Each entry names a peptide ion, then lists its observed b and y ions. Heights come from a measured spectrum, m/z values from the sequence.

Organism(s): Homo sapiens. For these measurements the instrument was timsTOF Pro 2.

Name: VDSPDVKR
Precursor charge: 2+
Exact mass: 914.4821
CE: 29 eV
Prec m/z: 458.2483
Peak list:
215.103(0.741) (b2)
302.135(0.511) (b3)
402.282(0.578) (y3)
517.309(0.696) (y4)
614.362(0.341) (y5)
701.394(1.000) (y6)
816.421(0.696) (y7)

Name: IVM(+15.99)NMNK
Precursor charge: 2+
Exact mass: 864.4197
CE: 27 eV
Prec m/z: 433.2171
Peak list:
213.160(0.398) (b2)
392.196(0.483) (y3)
506.239(0.695) (y4)
653.275(1.000) (y5)
719.321(0.508) (b6)
752.343(0.458) (y6)

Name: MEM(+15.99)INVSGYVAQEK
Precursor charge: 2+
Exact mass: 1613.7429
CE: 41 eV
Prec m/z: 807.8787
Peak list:
276.155(0.123) (y2)
408.126(1.000) (b3)
475.251(0.726) (y4)
521.210(0.740) (b4)
635.253(0.486) (b5)
734.321(0.712) (b6)
737.383(0.856) (y6)
794.404(0.144) (y7)
821.353(0.479) (b7)
878.375(0.212) (b8)
881.436(0.658) (y8)
980.505(0.247) (y9)
1041.438(0.521) (b9)
1094.548(0.438) (y10)
1140.506(0.493) (b10)
1207.632(0.336) (y11)
1211.543(0.075) (b11)

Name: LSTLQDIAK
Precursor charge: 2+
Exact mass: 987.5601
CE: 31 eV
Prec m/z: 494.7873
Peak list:
446.261(0.480) (y4)
574.320(0.980) (y5)
658.341(0.550) (b6)
687.404(1.000) (y6)
771.425(0.580) (b7)
788.451(0.550) (y7)
875.483(0.280) (y8)

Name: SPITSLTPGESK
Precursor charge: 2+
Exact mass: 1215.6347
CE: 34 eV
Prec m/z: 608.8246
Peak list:
399.224(0.535) (b4)
517.262(0.604) (y5)
599.340(1.000) (b6)
818.425(0.871) (y8)
919.473(0.544) (y9)
1032.557(0.436) (y10)

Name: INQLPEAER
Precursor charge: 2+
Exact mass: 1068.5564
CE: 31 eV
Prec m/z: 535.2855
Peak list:
228.134(0.417) (b2)
356.193(0.404) (b3)
375.199(0.289) (y3)
469.277(0.220) (b4)
504.241(0.229) (y4)
601.294(1.000) (y5)
714.378(0.445) (y6)
842.437(0.729) (y7)
956.480(0.500) (y8)

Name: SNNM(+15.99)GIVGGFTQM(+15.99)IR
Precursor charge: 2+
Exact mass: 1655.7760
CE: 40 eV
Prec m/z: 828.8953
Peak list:
463.161(1.000) (b4)
520.182(0.790) (b5)
563.297(0.309) (y4)
633.266(0.815) (b6)
732.334(0.815) (b7)
789.356(0.926) (b8)
811.413(0.667) (y6)
868.435(0.889) (y7)
925.456(0.593) (y8)
1024.524(0.827) (y9)
1094.494(0.309) (b11)
1137.609(0.531) (y10)
1194.630(0.790) (y11)

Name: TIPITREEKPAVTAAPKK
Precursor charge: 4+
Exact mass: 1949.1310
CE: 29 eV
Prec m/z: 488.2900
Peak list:
372.261(0.755) (y3)
443.298(0.622) (y4)
615.382(0.500) (y6)
714.451(0.489) (y7)
763.438(0.800) (y14^2+)
785.488(0.778) (y8)
882.541(1.000) (y9)

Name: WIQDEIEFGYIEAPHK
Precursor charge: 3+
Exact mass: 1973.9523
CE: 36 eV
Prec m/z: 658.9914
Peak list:
284.172(0.475) (y2)
300.171(0.475) (b2)
381.224(1.000) (y3)
428.229(0.277) (b3)
452.262(0.345) (y4)
457.740(0.599) (y8^2+)
543.256(0.435) (b4)
581.304(0.396) (y5)
672.299(0.367) (b5)
694.388(0.175) (y6)
774.372(0.599) (y13^2+)
785.383(0.299) (b6)
857.452(0.610) (y7)
914.425(0.836) (b7)
914.473(0.808) (y8)
1061.494(0.260) (b8)
1061.542(0.486) (y9)
1118.515(0.277) (b9)
1190.584(0.328) (y10)
1281.579(0.215) (b10)
1303.668(0.158) (y11)
1432.711(0.113) (y12)

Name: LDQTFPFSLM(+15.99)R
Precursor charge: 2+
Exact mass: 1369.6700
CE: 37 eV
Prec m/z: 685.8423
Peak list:
322.154(0.180) (y2)
357.177(0.384) (b3)
458.225(0.174) (b4)
522.270(0.219) (y4)
605.293(0.231) (b5)
669.339(0.126) (y5)
702.346(0.168) (b6)
766.392(1.000) (y6)
849.414(0.063) (b7)
913.460(0.336) (y7)
1014.508(0.153) (y8)
1142.566(0.204) (y9)
1257.593(0.135) (y10)

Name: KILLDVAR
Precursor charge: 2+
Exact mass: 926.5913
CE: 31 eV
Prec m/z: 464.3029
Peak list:
573.336(1.000) (y5)
583.381(0.517) (b5)
682.450(0.393) (b6)
686.420(0.910) (y6)
799.504(0.359) (y7)